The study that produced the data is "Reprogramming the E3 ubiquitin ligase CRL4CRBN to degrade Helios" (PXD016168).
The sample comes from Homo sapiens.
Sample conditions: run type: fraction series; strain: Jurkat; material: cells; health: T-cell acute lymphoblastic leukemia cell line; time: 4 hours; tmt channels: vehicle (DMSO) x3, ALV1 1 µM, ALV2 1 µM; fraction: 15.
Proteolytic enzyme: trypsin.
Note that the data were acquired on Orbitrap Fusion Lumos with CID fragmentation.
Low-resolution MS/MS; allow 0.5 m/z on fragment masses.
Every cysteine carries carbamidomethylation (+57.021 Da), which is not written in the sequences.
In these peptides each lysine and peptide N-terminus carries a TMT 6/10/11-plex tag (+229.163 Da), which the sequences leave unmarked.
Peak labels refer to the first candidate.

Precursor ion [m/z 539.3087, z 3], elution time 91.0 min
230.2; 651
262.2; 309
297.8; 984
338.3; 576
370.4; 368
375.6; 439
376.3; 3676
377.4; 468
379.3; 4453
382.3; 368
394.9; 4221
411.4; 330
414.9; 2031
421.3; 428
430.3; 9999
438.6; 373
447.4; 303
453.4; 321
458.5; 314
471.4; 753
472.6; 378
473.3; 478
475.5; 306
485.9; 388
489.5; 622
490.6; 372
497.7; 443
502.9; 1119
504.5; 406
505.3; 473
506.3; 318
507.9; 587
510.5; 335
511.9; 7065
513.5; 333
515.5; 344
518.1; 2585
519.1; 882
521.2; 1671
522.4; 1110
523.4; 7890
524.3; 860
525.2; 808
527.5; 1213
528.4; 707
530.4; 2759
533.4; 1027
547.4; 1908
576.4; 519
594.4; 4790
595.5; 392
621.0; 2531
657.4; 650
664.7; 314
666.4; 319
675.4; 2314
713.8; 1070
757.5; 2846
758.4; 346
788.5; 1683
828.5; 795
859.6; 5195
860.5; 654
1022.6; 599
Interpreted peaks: 430.3 [b7++], 523.4 [y2], 511.9 [b8++], 859.6 [b7], 594.4 [y3], 379.3 [y4++], 394.9 [b6++], 376.3 [y1], 757.5 [y4], 621.0 [b10++], 675.4 [b5], 414.9 [y5++], 547.4 [b9++], 788.5 [b6], 521.2 [y7++], 502.9 [b8-H2O++], 533.4 [precursor-H2O+++], 297.8 [y3++], 524.3 [y2 13C], 828.5 [y5], 471.4 [y6++], 860.5 [b7 13C], 657.4 [b5-H2O], 1022.6 [b8], 338.3 [b5++], 505.3 [y2-H2O], 377.4 [y1 13C], 421.3 [b7-H2O++], 595.5 [y3 13C], 758.4 [y4 13C], 262.2 [y2++], 475.5 [b3], 447.4 [a3]
Candidate peptides:
1. SASTVIAYAM(+15.99)K (confidence 99%)
PTMs: oxidation on M10
Formula: C66[13C]8H124N14[15N]2O21S
Calculated mass: 1614.9057 Da
Error: -0.9 ppm
Residues the ladder does not order: S1-S3